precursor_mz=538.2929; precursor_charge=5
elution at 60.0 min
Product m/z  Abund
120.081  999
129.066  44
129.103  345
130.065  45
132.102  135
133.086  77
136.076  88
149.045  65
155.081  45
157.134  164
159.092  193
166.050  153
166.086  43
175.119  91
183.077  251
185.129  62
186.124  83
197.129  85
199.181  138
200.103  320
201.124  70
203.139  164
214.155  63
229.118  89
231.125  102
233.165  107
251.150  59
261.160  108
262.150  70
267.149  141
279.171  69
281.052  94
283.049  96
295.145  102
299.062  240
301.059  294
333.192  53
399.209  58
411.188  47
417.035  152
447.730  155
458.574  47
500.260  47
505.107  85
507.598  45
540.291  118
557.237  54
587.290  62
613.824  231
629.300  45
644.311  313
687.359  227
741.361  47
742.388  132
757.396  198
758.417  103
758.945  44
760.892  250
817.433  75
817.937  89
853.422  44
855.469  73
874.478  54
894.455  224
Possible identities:
#1 AQIDAWKQILFFFGKHLGSTHSR, 90%
Mods: none
Error: +5.5 ppm
Share of listed intensity explained: 59%
Order not fixed by the main ion series: A1-Q2, I3-I9, G14-K15
Fragment matches: 120.081 immonium F, 159.092 immonium W, 175.119 y1, 183.077 b2-NH3, 186.124 internal-GK, 200.103 b2, 201.124 internal-ID-CO, 229.118 internal-ID, 233.165 internal-LF-CO, 251.150 internal-HL, 261.160 internal-LF, 262.150 y2, 267.149 internal-FF-CO, 295.145 internal-FF, 333.192 internal-FGK, 399.209 y3, 411.188 b4-NH3, 447.730 y8++, 458.574 y12+++, 500.260 y4, 507.598 y13+++, 540.291 y10++, 587.290 y5, 613.824 y11++, 644.311 y6, 687.359 y12++, 757.396 y7, 760.892 y13++, 817.433 y14++, 817.937 y14++ 13C, 894.455 y8

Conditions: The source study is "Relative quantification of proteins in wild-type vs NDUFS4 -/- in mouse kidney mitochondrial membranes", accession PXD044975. Sampled organism(s): Mus musculus. Sample details: material: kidney mitochondrial membranes; genotype: wild type; health: healthy; time: age 4-5 weeks. The protease used was trypsin. Acquisition: HCD on Q Exactive HF.